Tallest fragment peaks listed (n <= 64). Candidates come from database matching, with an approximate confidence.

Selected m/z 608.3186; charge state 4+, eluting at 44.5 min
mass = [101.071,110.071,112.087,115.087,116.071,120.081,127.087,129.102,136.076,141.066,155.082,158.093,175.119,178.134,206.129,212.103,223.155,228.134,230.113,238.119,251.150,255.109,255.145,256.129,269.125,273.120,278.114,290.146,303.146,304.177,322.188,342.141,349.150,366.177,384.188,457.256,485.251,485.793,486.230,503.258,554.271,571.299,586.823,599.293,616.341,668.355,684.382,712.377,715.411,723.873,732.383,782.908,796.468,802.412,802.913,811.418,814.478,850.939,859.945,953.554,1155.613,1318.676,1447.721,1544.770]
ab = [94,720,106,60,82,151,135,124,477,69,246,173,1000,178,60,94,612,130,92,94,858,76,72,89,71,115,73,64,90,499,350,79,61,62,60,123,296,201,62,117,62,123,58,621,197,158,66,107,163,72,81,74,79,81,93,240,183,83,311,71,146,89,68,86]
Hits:
  HLAYNLPGTQYSDRVVLNVDR 99%
Modifications: none
Molecular formula: C107H168N32O33
Monoisotopic mass: 2429.2452 Da
Mass error: +0.1 ppm
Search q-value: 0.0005
Taxon: Scylla paramamosain
Assigned peaks:
mz,ion
101.071,Imm-Q
110.071,Imm-H
112.087,Imm-R-NH3
127.087,int PG-CO
136.076,Imm-Y
155.082,int PG
158.093,y1-NH3
175.119,y1
212.103,int TQ-H2O
223.155,a2
228.134,int NL
230.113,int TQ
238.119,int PGT-H2O
251.150,b2
256.129,int PGT
273.120,y2-NH3
278.114,int YN
290.146,y2
304.177,b3-H2O
322.188,b3
349.150,int AYN
384.188,int PGTQ
457.256,a4
485.251,b4
485.793,y8++
486.230,y4-NH3
503.258,y4
571.299,a5
586.823,y10++
599.293,b5
616.341,y5
668.355,y11++
684.382,a6
712.377,b6
715.411,y6
723.873,y12-NH3++
732.383,y12++
782.908,y13++
796.468,y7-H2O
802.412,y14-H2O++
802.913,y14-NH3++
811.418,y14++
814.478,y7
850.939,y15-H2O++
859.945,y15++
953.554,y8-NH3
1155.613,y10-NH3
1318.676,y11-NH3

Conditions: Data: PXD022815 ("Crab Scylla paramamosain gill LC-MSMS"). Species: Scylla paramamosain. Digest: trypsin. Instrument = Orbitrap Fusion Lumos; fragmentation = HCD.